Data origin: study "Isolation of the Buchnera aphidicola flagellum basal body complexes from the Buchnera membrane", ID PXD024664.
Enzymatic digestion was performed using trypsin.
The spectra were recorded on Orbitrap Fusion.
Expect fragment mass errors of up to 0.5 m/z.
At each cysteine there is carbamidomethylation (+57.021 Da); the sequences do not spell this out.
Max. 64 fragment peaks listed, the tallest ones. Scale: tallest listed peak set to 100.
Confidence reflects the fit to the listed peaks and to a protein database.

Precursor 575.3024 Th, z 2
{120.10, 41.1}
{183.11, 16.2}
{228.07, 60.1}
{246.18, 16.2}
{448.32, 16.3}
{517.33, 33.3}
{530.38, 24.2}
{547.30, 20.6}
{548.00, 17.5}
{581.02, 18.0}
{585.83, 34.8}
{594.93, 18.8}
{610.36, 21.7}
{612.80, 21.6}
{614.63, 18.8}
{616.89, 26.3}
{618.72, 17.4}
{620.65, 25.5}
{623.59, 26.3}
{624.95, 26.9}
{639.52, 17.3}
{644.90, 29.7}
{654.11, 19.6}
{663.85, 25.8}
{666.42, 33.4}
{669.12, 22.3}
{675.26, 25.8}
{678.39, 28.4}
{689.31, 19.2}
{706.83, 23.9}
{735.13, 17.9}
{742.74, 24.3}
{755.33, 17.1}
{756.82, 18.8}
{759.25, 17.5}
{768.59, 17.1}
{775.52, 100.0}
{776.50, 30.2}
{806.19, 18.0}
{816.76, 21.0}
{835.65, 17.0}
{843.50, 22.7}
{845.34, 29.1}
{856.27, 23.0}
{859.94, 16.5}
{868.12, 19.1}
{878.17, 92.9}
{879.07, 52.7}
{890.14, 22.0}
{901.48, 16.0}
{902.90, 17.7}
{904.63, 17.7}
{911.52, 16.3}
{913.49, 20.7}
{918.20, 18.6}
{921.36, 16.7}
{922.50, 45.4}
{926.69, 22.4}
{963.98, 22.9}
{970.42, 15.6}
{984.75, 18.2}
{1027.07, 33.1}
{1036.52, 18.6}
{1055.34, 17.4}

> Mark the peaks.
imm(F) (120.10), b2 (228.07), y2 (246.18), y4 (448.32), y5 (547.30), y6 (678.39), y7 (775.52), y7 M+1 (776.50), b8 or y8-H2O (904.63), y8 (922.50), y9 (1036.52)

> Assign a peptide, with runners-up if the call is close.
INFPMVSDVK (secure, 99%)